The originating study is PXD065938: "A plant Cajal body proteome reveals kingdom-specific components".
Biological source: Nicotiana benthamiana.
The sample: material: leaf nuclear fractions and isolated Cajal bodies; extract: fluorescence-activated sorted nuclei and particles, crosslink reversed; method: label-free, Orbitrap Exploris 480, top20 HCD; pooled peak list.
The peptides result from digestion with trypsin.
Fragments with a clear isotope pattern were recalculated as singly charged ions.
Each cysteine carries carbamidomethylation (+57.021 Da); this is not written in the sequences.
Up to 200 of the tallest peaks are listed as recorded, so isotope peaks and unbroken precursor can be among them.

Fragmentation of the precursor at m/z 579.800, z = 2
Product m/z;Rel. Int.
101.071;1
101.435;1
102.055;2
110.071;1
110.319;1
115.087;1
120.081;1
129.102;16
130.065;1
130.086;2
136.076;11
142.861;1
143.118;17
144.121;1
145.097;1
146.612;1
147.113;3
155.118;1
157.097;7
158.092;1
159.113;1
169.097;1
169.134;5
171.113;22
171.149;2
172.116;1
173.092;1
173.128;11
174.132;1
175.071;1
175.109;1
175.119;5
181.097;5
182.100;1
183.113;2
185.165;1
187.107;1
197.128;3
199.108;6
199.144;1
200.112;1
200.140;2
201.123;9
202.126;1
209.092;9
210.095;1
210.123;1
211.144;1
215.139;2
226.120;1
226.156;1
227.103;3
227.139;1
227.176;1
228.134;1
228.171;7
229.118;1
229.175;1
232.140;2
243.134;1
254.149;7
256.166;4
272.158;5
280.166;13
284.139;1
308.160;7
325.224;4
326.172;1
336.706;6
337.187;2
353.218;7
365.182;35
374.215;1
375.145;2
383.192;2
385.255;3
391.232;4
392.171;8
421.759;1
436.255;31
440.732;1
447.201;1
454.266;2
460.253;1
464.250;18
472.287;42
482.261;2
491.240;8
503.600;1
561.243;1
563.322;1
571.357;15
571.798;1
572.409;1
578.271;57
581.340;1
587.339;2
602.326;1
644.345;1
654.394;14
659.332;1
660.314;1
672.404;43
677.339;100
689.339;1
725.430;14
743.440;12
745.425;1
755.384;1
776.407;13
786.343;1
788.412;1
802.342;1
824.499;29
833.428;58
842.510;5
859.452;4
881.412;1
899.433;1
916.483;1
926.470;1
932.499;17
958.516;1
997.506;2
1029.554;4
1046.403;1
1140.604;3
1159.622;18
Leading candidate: EPVGVVSVCGR 99%
PTMs: only the fixed ones; Calculated monoisotopic mass: 1157.5863 Da; Intensity explained: 44%; Bonds covered: 9 of 10; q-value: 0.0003; Measured neutral mass: 1157.585 Da
Fragment ions: 102.055 = a1; 129.102 = internal VG-CO; 157.097 = internal VG; 158.092 = y1-NH3; 159.113 = internal VS-CO; 169.097 = internal VS-H2O; 169.134 = internal PV-CO; 171.149 = internal VV-CO; 175.119 = y1; 187.107 = internal VS; 197.128 = internal PV; 199.108 = a2; 199.144 = internal VV; 200.112 = a2 iso1; 209.092 = b2-H2O; 210.095 = b2-H2O iso1; 227.103 = b2; 232.140 = y2; 254.149 = internal PVG; 256.166 = internal VGV; 308.160 = b3-H2O; 326.172 = b3; 353.218 = internal PVGV; 365.182 = b4-H2O; 375.145 = y3-NH3; 383.192 = b4; 392.171 = y3; 454.266 = a5; 464.250 = b5-H2O; 482.261 = b5; 491.240 = y4; 561.243 = y5-NH3; 563.322 = b6-H2O; 659.332 = y6-H2O; 660.314 = y6-NH3; 677.339 = y6; 776.407 = y7; 833.428 = y8; 932.499 = y9; 1029.554 = y10